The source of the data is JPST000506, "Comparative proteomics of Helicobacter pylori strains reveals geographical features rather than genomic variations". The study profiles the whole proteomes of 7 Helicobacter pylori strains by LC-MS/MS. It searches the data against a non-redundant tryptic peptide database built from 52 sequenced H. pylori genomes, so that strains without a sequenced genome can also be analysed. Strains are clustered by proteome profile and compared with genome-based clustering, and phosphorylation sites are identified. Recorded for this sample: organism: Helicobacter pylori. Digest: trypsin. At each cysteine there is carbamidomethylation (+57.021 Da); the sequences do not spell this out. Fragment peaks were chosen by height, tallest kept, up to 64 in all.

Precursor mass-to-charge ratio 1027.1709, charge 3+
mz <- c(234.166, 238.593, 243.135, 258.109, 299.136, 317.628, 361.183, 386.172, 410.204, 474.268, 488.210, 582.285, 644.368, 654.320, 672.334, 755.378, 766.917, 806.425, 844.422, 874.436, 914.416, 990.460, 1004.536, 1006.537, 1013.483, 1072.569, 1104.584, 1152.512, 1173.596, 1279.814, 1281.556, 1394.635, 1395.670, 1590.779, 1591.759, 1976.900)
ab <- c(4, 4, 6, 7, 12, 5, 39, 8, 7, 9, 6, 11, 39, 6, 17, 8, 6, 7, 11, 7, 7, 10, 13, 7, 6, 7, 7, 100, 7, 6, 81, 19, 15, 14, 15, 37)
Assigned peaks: 243.14 int(IE); 258.11 b2; 299.14 int(SPN); 361.18 y3; 410.20 b4-H2O; 474.27 y4; 644.37 y6; 654.32 b6-H2O; 672.33 b6; 755.38 b7-H2O; 844.42 b8; 874.44 y8; 1104.58 b10; 1152.51 y10; 1173.60 b11-H2O; 1281.56 y11; 1394.64 y12; 1590.78 y14
Call: EQLGMLTAFISPNSPVIEYDDDGLIGER
Est. probability: 0.70
Lower-ranked matches: EQLGMLATFISPNSPVIEYDDDGLIGER, probability 0.20